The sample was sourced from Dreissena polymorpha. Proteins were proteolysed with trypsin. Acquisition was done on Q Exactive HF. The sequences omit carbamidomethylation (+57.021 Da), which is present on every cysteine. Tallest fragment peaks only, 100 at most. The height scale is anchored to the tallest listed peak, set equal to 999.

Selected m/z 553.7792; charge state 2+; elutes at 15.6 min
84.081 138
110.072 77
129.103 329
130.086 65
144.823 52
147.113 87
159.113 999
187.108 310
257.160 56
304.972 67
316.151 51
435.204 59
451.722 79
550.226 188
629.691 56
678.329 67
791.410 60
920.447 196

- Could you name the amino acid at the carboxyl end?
  Residue: lysine (K).

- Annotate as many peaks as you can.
  147.113 y1+ +K
435.204 y3+ +CQ
550.226 y4+ +D
678.329 y5+ +K
791.410 y6+ +L
920.447 y7+ +E
187.108 b2+ +SV
316.151 b3+ +E
129.103 y1-H2O+
130.086 y1-NH3+
257.160 y2-H2O+
451.722 y7-H2O++
159.113 a2+
84.081 imm(K-NH3)

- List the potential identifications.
  1) SVELKDCQK (99%)

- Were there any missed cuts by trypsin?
  1 (after K5).

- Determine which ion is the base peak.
  Assignment for m/z 159.113: a2+, i.e. the first 2 residues (SV), charge 1+, minus CO.

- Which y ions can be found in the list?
  y1, y3, y4, y5, y6 and y7.

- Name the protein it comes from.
  Uncharacterized protein (DPMN_136086, A0A9D4JGD4), residues 57 to 65.